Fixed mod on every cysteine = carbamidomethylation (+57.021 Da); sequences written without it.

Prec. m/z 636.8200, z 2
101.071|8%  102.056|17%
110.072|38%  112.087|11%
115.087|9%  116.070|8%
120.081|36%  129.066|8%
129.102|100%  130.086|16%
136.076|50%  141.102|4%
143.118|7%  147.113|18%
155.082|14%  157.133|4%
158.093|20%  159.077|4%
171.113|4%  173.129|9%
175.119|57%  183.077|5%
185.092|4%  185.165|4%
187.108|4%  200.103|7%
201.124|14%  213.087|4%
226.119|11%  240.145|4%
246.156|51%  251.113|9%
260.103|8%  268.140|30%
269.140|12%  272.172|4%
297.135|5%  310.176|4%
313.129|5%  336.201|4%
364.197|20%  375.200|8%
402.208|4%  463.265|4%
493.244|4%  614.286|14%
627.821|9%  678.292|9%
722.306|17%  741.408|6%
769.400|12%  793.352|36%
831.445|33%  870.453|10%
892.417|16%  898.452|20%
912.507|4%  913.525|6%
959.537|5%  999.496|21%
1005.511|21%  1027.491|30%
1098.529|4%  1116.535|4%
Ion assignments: 175.119 [y1+ +R] | 246.156 [y2+ +A] | 375.200 [y3+ +E] | 722.306 [y6+ +SME] | 793.352 [y7+ +A] | 892.417 [y8+ +V] | 1005.511 [y9+ +L] | 268.140 [b2+ +(-17.03)-QR] | 769.400 [b7+] | 898.452 [b8+ +E] | 1027.491 [b9+ +E] | 1098.529 [b10+ +A] | 158.093 [y1-NH3+] | 251.113 [b2-NH3+] | 364.197 [b3-NH3+] | 463.265 [b4-NH3+] | 240.145 [a2+] | 741.408 [a7+] | 870.453 [a8+] | 999.496 [a9+] | 627.821 [precursor-H2O++] | 101.071 [immonium Q] | 102.056 [immonium E] | 112.087 [immonium R-NH3]
Call: (-17.03)-QRLVASMEEAR (confident, 99%)
Modifications: cyclisation to pyroglutamate on the N-terminus; Monoisotopic mass: 1271.6292 Da; Precursor error: -3.0 ppm; Bond coverage: 8 of 10; Protein's organism: Homo sapiens

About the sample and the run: The sample derives from Homo sapiens. The sample: material: fibroblast cells; treatment: interleukin 1-beta; extract: nuclear protein fraction; method: data-dependent LC-MS/MS, Q Exactive, label-free. The protein sample was treated with trypsin for digestion. Fragmentation by HCD.